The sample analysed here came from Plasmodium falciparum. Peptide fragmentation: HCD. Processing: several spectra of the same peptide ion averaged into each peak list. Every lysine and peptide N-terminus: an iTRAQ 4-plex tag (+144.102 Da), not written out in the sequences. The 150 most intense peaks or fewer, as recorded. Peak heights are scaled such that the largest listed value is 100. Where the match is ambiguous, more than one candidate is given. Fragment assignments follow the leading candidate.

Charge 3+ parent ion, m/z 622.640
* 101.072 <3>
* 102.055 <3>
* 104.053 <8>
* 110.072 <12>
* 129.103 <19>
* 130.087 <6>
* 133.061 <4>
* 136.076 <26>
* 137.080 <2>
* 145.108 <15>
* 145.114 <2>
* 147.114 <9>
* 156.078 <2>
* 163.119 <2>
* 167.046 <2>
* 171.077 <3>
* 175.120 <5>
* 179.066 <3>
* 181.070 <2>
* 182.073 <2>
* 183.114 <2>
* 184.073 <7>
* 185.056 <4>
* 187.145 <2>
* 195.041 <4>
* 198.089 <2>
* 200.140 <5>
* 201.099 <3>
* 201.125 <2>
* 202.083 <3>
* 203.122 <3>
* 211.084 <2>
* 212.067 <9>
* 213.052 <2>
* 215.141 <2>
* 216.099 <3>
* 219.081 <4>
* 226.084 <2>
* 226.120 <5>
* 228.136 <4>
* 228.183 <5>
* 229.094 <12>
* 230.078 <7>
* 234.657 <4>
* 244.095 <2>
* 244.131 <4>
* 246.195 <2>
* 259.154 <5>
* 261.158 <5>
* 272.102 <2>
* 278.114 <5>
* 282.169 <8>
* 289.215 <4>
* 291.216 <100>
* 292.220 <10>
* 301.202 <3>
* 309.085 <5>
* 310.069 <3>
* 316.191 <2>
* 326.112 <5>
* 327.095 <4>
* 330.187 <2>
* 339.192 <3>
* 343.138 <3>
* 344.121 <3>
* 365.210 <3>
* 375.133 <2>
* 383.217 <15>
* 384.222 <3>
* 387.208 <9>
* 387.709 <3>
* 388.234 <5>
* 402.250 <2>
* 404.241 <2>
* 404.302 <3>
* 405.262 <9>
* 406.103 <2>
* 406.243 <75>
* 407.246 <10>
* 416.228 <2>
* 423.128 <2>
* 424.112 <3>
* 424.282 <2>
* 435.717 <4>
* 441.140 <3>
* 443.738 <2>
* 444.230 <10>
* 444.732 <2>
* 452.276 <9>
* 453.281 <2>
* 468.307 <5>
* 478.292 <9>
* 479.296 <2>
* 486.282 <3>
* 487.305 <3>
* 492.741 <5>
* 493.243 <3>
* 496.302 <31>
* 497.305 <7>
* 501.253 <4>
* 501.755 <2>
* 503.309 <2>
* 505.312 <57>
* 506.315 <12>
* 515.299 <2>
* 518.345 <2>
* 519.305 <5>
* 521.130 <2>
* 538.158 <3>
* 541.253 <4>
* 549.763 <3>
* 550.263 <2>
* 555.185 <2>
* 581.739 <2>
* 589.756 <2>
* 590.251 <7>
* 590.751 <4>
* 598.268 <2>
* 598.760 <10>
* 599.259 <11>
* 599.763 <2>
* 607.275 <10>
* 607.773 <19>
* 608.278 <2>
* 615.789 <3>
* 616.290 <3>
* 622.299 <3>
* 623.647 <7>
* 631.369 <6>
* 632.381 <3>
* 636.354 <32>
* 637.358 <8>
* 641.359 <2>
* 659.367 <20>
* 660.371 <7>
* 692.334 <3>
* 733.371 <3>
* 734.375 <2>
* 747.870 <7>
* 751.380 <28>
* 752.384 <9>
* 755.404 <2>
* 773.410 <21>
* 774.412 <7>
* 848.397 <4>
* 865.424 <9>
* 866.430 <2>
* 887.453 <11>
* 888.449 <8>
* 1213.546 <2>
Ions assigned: y1 291.22, y2 406.24, y3 505.31, y4 636.35, b3 496.30, y5 751.38, immonium Y 136.08, b5 773.41, b4 659.37, b2 383.22, cleaved tag 145.11, y3 13C 506.32, NN internal 229.09, immonium H 110.07, b6 887.45, y2 13C 407.25, y1 13C 292.22, b6++ 444.23, b9-NH3++ 607.28, y6 865.42, y5 13C 752.38, b5++ 387.21, b3-H2O 478.29, y4 13C 637.36, b1 282.17, immonium M 104.05, b6 13C 888.45, ND internal 230.08, b5 13C 774.41, b3 13C 497.31, b4 13C 660.37, a4 631.37, a3 468.31, y2-H2O 388.23, b7-NH3++ 492.74, YN internal 278.11, b6-NH3++ 435.72, y6-NH3 848.40, b7++ 501.25, b2-H2O 365.21, ND-CO internal 202.08, NND internal 344.12, b8-NH3++ 549.76, b9++ 615.79, b7-NH3++ 13C 493.24, a4 13C 632.38, b2 13C 384.22, b9++ 13C 616.29, y5-H2O 733.37, NN-CO internal 201.10, NNN internal 343.14, y3-H2O 487.31, b5++ 13C 387.71, b6++ 13C 444.73, b4-H2O 641.36, immonium Y 13C 137.08, b4++ 330.19, b5-H2O 755.40, b8-NH3++ 13C 550.26, b9-NH3 1213.55, y6 13C 866.43, TL internal 215.14, b3-H2O 13C 479.30, TL-CO internal 187.15, b7++ 13C 501.76, y5-H2O 13C 734.38
Likeliest peptide: HTLYNNNNDMVDK (very high)
Molecular formula: C73[13C]6H124N22[15N]2O26S
Matched intensity: 68%
Bond coverage: 12 of 12
Stretches of unproven order: none